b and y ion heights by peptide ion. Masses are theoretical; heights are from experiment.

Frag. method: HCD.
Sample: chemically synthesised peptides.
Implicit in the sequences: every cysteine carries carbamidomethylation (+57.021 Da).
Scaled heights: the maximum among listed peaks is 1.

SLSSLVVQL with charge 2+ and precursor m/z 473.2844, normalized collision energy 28
132.10;1.00 [y1]
201.12;0.59 [b2]
260.16;0.52 [y2]
288.16;0.26 [b3]
359.23;0.34 [y3]
488.27;0.29 [b5]
587.34;0.43 [b6]
686.41;0.22 [b7]

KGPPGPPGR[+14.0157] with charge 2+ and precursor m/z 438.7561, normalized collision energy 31
186.12;0.02 [b2]
189.13;0.02 [y1]
220.63;0.02 [y4 2+]
283.18;0.02 [b3]
297.67;0.26 [y6 2+]
343.21;0.02 [y3]
346.20;1.00 [y7 2+]
374.71;0.02 [y8 2+]
437.25;0.01 [b5]
440.26;0.07 [y4]
497.28;0.13 [y5]
594.34;0.54 [y6]
691.39;0.08 [y7]
748.41;0.36 [y8]

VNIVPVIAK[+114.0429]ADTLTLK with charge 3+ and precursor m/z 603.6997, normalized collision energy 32
147.11;0.06 [y1]
214.12;0.62 [b2]
260.20;0.05 [y2]
327.20;0.38 [b3]
361.24;0.07 [y3]
426.27;0.06 [b4]
474.33;0.02 [y4]
502.29;0.06 [y8 2+]
523.32;0.02 [b5]
537.81;0.09 [y9 2+]
575.38;0.09 [y5]
594.35;0.16 [y10 2+]
622.39;0.02 [b6]
643.89;0.03 [y11 2+]
690.40;0.12 [y6]
692.41;1.00 [y12 2+]
741.95;0.22 [y13 2+]
761.44;0.29 [y7]
798.49;0.01 [y14 2+]
855.51;0.01 [y15 2+]
1003.58;0.17 [y8]
1074.62;0.32 [y9]
1187.70;0.25 [y10]
1286.77;0.05 [y11]
1383.82;0.20 [y12]

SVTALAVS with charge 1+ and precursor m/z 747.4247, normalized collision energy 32
187.11;0.28 [b2]
205.12;0.10 [y2]
288.16;0.41 [b3]
359.19;1.00 [b4]
472.28;0.50 [b5]
543.31;0.50 [b6]

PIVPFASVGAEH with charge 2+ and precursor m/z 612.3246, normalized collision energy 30
156.08;0.09 [y1]
211.14;1.00 [b2]
285.12;0.04 [y2]
310.21;0.37 [b3]
356.16;0.02 [y3]
413.18;0.12 [y4]
457.72;0.22 [y9 2+]
507.26;0.10 [y10 2+]
512.25;0.04 [y5]
599.28;0.07 [y6]
670.32;0.11 [y7]
817.38;0.07 [y8]
914.44;0.82 [y9]
1013.51;0.14 [y10]

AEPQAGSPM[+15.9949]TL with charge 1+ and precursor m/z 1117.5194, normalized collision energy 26
380.18;0.01 [y3]
426.20;0.01 [b4]
477.24;0.92 [y4]
497.24;0.06 [b5]
554.26;0.03 [b6]
564.27;0.11 [y5]
621.29;0.06 [y6]
641.29;0.29 [b7]
692.33;0.13 [y7]
820.39;0.01 [y8]
885.38;0.05 [b9]
917.44;1.00 [y9]
986.42;0.06 [b10]

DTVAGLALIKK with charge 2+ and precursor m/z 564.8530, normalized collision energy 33
147.11;0.23 [y1]
217.08;0.47 [b2]
275.21;0.31 [y2]
316.15;0.22 [b3]
371.76;0.03 [y7 2+]
387.19;0.08 [b4]
388.29;0.17 [y3]
407.28;0.09 [y8 2+]
444.21;0.04 [b5]
456.82;0.19 [y9 2+]
501.38;0.11 [y4]
507.34;0.03 [y10 2+]
557.29;0.04 [b6]
572.41;0.20 [y5]
628.33;0.05 [b7]
685.50;0.10 [y6]
741.41;0.03 [b8]
742.52;0.74 [y7]
813.56;1.00 [y8]
854.50;0.02 [b9]
912.62;0.24 [y9]

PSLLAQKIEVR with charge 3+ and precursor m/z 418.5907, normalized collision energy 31
175.12;0.24 [y1]
185.09;0.28 [b2]
258.66;0.03 [y4 2+]
274.19;0.61 [y2]
298.18;0.27 [b3]
322.71;0.10 [y5 2+]
369.73;0.01 [b7 2+]
386.74;0.06 [y6 2+]
403.23;0.62 [y3]
411.26;0.23 [b4]
422.26;0.36 [y7 2+]
426.27;0.03 [b8 2+]
478.80;0.51 [y8 2+]
482.30;0.13 [b5]
516.31;1.00 [y4]
535.34;0.31 [y9 2+]
540.33;0.01 [b10 2+]
578.86;0.91 [y10 2+]
610.36;0.06 [b6]
644.41;0.62 [y5]
738.45;0.04 [b7]
772.47;0.31 [y6]
843.50;0.55 [y7]
956.59;0.18 [y8]

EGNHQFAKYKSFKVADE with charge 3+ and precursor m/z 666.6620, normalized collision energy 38
148.06;1.00 [y1]
187.07;0.39 [b2]
263.09;0.70 [y2]
334.12;0.07 [y3]
433.19;0.06 [y4]
438.17;0.35 [b4]
538.25;0.14 [b9 2+]
561.29;0.29 [y5]
566.23;0.40 [b5]
602.30;0.21 [b10 2+]
708.36;0.12 [y6]
713.30;0.33 [b6]
719.35;0.13 [b12 2+]
784.34;0.33 [b7]
795.39;0.32 [y7]
832.93;0.08 [b14 2+]
912.43;0.08 [b8]
923.48;0.23 [y8]
1086.55;0.14 [y9]

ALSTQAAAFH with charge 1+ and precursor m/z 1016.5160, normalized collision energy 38
156.08;1.00 [y1]
185.13;0.20 [b2]
272.16;0.08 [b3]
303.15;0.29 [y2]
373.21;0.01 [b4]
374.18;0.11 [y3]
445.22;0.08 [y4]
501.27;0.02 [b5]
516.26;0.04 [y5]
572.30;0.05 [b6]
643.34;0.03 [b7]

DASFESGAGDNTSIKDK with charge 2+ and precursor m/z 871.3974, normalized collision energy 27
147.11;0.09 [y1]
187.07;0.15 [b2]
262.14;0.26 [y2]
274.10;0.42 [b3]
390.23;0.37 [y3]
421.17;0.12 [b4]
503.32;0.10 [y4]
550.21;0.20 [b5]
553.28;0.03 [y11 2+]
590.35;0.16 [y5]
596.79;0.14 [y12 2+]
637.25;0.06 [b6]
661.32;0.18 [y13 2+]
691.40;0.08 [y6]
694.27;0.03 [b7]
734.85;0.32 [y14 2+]
765.30;0.13 [b8]
778.37;0.41 [y15 2+]
805.44;0.25 [y7]
813.88;0.20 [y16 2+]
920.47;0.08 [y8]
937.35;0.05 [b10]
977.49;0.53 [y9]
1048.53;0.24 [y10]
1105.55;0.63 [y11]
1152.44;0.05 [b12]
1192.58;1.00 [y12]
1321.62;0.45 [y13]
1352.56;0.03 [b14]
1468.69;0.11 [y14]
1555.72;0.03 [y15]
1595.68;0.06 [b16]

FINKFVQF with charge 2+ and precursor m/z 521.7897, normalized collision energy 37
166.09;1.00 [y1]
261.16;0.42 [b2]
294.14;0.23 [y2]
375.20;0.42 [b3]
503.30;0.41 [b4]
650.37;0.55 [b5]
668.38;0.10 [y5]
749.43;0.18 [b6]
782.42;0.09 [y6]